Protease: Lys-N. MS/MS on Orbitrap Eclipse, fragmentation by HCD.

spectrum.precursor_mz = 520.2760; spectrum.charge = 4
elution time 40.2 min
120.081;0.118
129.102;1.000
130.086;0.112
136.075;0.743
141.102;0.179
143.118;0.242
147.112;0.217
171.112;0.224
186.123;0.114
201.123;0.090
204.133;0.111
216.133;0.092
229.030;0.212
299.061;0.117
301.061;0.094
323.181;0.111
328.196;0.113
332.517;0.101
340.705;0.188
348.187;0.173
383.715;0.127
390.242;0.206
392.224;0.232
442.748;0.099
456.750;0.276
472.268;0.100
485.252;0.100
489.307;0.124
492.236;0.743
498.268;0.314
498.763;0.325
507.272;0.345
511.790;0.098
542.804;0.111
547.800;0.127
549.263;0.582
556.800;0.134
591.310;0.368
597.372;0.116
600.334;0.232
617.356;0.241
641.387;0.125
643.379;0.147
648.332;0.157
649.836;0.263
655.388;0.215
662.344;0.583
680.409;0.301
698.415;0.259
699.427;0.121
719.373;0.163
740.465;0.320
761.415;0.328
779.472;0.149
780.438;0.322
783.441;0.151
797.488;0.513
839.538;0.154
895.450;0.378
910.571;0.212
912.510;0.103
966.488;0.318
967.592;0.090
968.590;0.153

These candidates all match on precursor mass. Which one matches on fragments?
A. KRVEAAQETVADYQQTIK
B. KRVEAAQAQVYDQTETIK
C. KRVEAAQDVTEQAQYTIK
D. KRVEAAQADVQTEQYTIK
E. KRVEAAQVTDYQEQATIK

KRVEAAQETVADYQQTIK (A).

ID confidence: 99%
Peak identities: 129.102 = y1-H2O, 130.086 = y1-NH3, 136.075 = Y immonium, 147.112 = y1, 328.196 = b6++, 383.715 = b7-NH3++, 392.224 = b7++, 456.750 = b8++, 472.268 = y4-NH3, 489.307 = y4, 498.268 = b9-H2O++, 498.763 = b9-NH3++, 507.272 = b9++, 547.800 = b10-H2O++, 556.800 = b10++, 600.334 = y5-NH3, 617.356 = y5, 648.332 = y11++, 649.836 = b12++, 655.388 = b6, 780.438 = y6, 783.441 = b7, 895.450 = y7, 966.488 = y8